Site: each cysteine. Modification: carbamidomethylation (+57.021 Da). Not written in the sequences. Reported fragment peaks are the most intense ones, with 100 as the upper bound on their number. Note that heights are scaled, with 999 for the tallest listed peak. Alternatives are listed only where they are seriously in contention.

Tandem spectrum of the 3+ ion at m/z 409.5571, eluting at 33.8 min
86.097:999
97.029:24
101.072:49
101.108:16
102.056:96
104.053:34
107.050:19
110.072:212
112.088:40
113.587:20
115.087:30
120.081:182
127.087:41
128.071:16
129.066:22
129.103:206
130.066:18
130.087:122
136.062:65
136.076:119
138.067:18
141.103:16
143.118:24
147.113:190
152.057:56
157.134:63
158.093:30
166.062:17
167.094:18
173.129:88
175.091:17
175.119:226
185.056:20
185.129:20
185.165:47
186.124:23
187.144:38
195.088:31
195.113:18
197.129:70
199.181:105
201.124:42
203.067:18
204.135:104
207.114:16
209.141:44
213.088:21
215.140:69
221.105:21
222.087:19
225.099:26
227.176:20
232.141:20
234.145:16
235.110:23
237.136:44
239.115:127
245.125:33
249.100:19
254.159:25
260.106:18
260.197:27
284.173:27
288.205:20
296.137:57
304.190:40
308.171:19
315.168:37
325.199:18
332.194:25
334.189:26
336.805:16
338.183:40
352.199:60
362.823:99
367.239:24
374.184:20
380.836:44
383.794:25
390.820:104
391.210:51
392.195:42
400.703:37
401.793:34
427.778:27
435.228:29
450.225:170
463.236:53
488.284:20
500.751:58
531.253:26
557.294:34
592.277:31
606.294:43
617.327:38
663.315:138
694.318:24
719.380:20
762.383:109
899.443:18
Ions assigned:
* 147.113 = y1
* 204.135 = y2
* 332.194 = y3
* 463.236 = y4
* 592.277 = y5
* 663.315 = y6
* 762.383 = y7
* 899.443 = y8
* 450.225 = y8++
* 500.751 = y9++
* 557.294 = y10++
* 227.176 = b2
* 129.103 = y1-H2O
* 130.087 = y1-NH3
* 186.124 = y2-H2O
* 315.168 = y3-NH3
* 199.181 = a2
* 187.144 = int. LT-CO
* 197.129 = int. LT-H2O
* 209.141 = int. HV-CO
* 215.140 = int. LT
* 221.105 = int. TH-H2O
* 237.136 = int. HV
* 239.115 = int. TH
* 260.106 = int. MQ
* 308.171 = int. HVA
* 334.189 = int. LTH-H2O
* 338.183 = int. THV
* 352.199 = int. LTH
* 86.097 = imm(L/I)
* 101.072 = imm(Q)
* 101.108 = imm(K)
* 102.056 = imm(E)
* 104.053 = imm(M)
* 110.072 = imm(H)
Assignment: ILTHVAEMQGK (confidence 99%)
Modified residues: none
Calculated monoisotopic mass: 1225.6489 Da
Error: +0.5 ppm
Backbone bonds with an ion: 10 of 10
Protein: SUN domain-containing protein 2 (SUN2, Q9UH99)
Location: 492-502
Taxon: Homo sapiens
Measured neutral mass: 1225.649 Da

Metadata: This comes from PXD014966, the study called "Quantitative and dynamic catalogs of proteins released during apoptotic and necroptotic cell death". Material from Homo sapiens was analysed. The study maps proteins released by human myeloid cells undergoing TNF-induced apoptosis or necroptosis using label-free proteomics in time-course experiments. These runs are total proteomes of cells treated with vehicle, a caspase inhibitor, or TNF plus a SMAC mimetic for 1 to 7 hours. Sample details: time: 3 h; method: label-free. Proteolysis: trypsin. Fragmentation: HCD.